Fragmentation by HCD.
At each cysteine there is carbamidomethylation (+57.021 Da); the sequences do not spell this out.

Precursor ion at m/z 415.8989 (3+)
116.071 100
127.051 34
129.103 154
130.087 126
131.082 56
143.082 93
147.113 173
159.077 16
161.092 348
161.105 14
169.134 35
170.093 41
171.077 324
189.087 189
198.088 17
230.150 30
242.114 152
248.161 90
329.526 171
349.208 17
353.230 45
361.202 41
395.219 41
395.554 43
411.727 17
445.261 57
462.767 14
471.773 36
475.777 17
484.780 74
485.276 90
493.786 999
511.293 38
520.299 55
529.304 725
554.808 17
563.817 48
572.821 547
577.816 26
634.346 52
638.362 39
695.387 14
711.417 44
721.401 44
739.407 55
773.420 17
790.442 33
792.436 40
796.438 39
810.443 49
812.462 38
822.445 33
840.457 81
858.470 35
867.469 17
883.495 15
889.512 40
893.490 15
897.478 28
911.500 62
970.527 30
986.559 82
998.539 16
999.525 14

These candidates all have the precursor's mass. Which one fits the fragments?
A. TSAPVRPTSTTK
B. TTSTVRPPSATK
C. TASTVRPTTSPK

(A)
In terms of matched b and y ions, the counts are 14 for A, 5 for B and 4 for C.

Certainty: near certain, 99%
Peak labels: 116.071 y2-NH3²⁺, 129.103 y1-H2O, 130.087 y1-NH3, 131.082 int(SA-CO), 147.113 y1, 159.077 int(SA), 161.092 a2, 171.077 b2-H2O, 189.087 b2, 230.150 y2-H2O, 242.114 b3-H2O, 248.161 y2, 329.526 y9³⁺, 349.208 y3, 353.230 int(PVR), 445.261 y8²⁺, 484.780 y9-H2O²⁺, 485.276 y9-NH3²⁺, 493.786 y9²⁺, 520.299 y10-H2O²⁺, 529.304 y10²⁺, 563.817 y11-H2O²⁺, 572.821 y11²⁺, 634.346 y6, 638.362 int(PVRPTS), 773.420 y7-NH3, 790.442 y7, 792.436 b8-H2O, 810.443 b8, 889.512 y8, 897.478 b9, 986.559 y9